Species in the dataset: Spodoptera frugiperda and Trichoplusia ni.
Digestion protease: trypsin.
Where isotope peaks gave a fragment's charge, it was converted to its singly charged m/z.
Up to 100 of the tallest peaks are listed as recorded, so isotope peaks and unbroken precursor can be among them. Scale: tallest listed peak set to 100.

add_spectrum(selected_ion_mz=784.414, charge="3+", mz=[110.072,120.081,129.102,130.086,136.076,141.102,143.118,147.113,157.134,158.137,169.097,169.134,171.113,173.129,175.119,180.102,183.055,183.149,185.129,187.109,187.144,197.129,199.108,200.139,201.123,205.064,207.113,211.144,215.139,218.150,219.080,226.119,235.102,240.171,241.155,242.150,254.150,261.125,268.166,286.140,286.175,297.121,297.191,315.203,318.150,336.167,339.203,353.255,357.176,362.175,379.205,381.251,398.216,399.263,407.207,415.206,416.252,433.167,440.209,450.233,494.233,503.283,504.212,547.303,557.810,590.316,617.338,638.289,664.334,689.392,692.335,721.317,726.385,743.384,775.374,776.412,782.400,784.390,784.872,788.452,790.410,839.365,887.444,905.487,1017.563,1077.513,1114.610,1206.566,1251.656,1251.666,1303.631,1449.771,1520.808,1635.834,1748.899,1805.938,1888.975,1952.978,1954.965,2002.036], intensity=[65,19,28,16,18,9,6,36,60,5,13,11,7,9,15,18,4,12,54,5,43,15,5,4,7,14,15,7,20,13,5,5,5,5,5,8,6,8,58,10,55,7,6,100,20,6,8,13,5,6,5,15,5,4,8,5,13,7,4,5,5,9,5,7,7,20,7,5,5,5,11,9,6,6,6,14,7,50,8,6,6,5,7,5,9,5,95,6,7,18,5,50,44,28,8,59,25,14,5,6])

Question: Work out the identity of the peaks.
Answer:
315.203,y3
1114.610,y11
110.072,immonium H
157.134,a2
1805.938,y18
268.166,b3-H2O
286.175,b3
185.129,b2
1449.771,y14
1520.808,y15
187.144,LT-CO internal
147.113,y1
129.102,y1-H2O
1635.834,y16
1888.975,y19-CH4SO
590.316,y6
318.150,LM[Oxidation]G internal
215.139,LT internal
1251.666,y12
130.086,y1-NH3
197.129,LT-H2O internal
381.251,b4-H2O
776.412,y8
1952.978,y19
205.064,M[Oxidation]G internal
416.252,y4
218.150,y2
169.097,AP internal
183.149,PI-CO internal
286.140,GLD internal
1017.563,y10
141.102,AP-CO internal
503.283,y5
407.207,APTH internal
242.150,IQ internal
339.203,PIQ internal
261.125,LM[Oxidation] internal
617.338,y12-H2O++
557.810,y11++
887.444,y9-NH3
211.144,PI internal
201.123,y2-NH3
171.113,GL internal
336.167,PTH internal
297.191,y3-H2O
143.118,GL-CO internal
362.175,TLM[Oxidation] internal
187.109,SV internal
199.108,PT internal
158.137,a2 13C
357.176,GLDA internal
399.263,b4
200.139,y2-H2O

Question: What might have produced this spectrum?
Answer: {"ALTLM[Oxidation]GLDAPTHPIQSVSSTPAK": 0.99}